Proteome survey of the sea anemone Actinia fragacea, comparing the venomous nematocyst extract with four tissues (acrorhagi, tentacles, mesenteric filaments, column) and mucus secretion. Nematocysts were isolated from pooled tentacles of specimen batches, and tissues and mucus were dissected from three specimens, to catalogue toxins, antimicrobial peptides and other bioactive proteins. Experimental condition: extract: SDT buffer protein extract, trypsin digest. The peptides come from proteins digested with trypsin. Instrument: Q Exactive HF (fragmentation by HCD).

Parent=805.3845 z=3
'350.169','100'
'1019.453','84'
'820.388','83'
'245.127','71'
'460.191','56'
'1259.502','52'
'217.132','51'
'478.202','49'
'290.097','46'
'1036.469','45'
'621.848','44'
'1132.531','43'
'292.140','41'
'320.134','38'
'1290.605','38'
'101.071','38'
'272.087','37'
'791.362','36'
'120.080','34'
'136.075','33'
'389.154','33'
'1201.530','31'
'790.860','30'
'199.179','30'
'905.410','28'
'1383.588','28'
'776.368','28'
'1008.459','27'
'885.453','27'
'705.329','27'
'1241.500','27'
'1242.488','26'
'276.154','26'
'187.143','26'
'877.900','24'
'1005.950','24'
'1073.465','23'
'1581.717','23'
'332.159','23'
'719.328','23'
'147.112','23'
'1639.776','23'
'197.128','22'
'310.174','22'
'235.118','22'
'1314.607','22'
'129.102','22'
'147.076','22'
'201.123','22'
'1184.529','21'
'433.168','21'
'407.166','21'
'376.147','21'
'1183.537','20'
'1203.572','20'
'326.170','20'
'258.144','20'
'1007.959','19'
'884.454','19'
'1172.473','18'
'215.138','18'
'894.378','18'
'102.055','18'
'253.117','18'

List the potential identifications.
ITQGPYDPDLIQSEHSIEDEK
Confidence: 99%
Could also be: none close

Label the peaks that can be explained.
820.39: y(14)++, 1036.47: y(18)++, 101.07: immonium Q, 136.08: immonium Y, 1201.53: y(10), 1008.46: y(17)++ isotope, 276.15: y(2), 187.14: a(2), 877.90: y(15)++, 1073.47: y(9), 147.11: y(1), 1639.78: y(14), 197.13: b(2)-H2O, 1314.61: y(11), 129.10: y(1)-H2O, 433.17: internal GPYD, 376.15: internal PYD, 326.17: b(3)-NH3, 258.14: y(2)-H2O, 1007.96: y(17)++, 215.14: b(2), 102.06: immonium E

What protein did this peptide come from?
Proliferation-associated protein 2G4-like (LOC116288113, A0A6P8HDR9, Actinia tenebrosa), residues 373 to 393.